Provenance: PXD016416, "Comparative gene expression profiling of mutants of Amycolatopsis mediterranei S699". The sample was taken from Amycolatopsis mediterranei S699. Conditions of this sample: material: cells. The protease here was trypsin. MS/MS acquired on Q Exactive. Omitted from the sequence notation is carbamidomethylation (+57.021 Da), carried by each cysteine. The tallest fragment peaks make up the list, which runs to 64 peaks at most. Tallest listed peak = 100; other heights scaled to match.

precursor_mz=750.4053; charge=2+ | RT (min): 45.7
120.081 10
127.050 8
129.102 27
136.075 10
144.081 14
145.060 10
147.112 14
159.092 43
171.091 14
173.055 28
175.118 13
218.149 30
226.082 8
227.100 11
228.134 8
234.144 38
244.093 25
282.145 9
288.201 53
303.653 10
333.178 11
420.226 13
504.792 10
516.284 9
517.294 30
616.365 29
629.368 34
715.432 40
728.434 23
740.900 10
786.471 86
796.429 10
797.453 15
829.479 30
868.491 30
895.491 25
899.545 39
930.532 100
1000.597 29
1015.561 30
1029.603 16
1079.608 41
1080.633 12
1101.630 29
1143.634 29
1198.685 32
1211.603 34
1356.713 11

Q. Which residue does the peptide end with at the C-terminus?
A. K (lysine).

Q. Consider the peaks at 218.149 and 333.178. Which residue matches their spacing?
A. The residue mass of aspartate (D) is 115.027, which matches the gap of 115.029.

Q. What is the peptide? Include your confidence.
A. GDEPTTLAVVALDAK [confident]

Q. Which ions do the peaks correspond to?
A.
y8	786.471
y7	715.432
y9	899.545
y12	1198.685
y5	517.294
y2	218.149
y11	1101.630
y10	1000.597
y6	616.365
b2	173.055
y1-H2O	129.102
y1	147.112
y3	333.178
a2	145.060
Likely also present: ENLNVTTVLLNNR [z=2] - y1 175.118, b2 244.093, y4 516.284, y5 629.368, y6 728.434, y8 930.532, y9 1029.603